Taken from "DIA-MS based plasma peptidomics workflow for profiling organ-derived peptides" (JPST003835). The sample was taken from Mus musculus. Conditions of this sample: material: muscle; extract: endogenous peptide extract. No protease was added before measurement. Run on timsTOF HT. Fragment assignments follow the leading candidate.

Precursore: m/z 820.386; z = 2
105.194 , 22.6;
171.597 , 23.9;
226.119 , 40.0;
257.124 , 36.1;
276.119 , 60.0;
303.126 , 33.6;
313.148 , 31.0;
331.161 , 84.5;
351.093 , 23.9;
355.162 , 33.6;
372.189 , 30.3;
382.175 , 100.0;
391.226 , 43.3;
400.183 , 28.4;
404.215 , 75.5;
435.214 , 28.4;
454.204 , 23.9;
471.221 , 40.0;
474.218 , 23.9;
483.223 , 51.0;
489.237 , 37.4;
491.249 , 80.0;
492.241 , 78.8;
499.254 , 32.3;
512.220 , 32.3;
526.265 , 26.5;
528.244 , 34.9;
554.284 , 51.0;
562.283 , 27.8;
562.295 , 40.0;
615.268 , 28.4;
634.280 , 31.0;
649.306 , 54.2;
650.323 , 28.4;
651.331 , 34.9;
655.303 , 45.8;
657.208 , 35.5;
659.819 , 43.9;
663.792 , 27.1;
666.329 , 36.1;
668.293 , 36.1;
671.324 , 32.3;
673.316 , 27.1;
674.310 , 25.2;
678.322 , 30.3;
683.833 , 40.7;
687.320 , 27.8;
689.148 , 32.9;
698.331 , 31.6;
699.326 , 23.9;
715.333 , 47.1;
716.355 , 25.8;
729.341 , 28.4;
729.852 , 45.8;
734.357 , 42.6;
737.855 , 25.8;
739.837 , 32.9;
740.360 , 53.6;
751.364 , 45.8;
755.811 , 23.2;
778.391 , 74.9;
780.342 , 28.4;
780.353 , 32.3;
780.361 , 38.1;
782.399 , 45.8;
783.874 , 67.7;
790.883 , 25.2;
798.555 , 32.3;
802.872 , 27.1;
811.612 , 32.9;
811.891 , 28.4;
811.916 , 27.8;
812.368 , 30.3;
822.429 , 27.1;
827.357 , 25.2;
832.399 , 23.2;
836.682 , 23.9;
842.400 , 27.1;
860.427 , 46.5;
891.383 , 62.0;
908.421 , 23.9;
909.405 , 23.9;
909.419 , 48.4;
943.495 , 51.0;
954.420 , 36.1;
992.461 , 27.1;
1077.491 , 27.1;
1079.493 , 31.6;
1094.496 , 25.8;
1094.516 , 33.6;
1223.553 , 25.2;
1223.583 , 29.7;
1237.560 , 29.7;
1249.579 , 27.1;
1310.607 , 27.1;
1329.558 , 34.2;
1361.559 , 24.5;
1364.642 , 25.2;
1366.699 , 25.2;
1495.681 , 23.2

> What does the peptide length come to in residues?
The peptide has 16 residues.

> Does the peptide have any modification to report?
No.

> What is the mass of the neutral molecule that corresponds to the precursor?
Applying (m/z − 1.00728) × 2 yields 1638.757 Da.

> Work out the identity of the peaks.
276.119	y2 +QE
404.215	y3 +K
491.249	y4 +S
562.283	y5 +A
649.306	y6 +S
780.353	y7 +M
908.421	y8 +Q
1094.516	y10 +SV
655.303	y12(2+) +SQ
1495.681	y14 +VS
331.161	b4
860.427	b9
1364.642	b14
474.218	y4-NH3
891.383	y8-NH3
1077.491	y10-NH3
739.837	y14-NH3(2+)
226.119	b3-H2O
313.148	b4-H2O
400.183	b5-H2O
528.244	b6-H2O
615.268	b7-H2O
715.333	b8-NH3
842.400	b9-H2O
674.310	b14-NH3(2+)
737.855	b15-H2O(2+)

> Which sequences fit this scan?
GSVSSQSVQMSASKQE (0.99)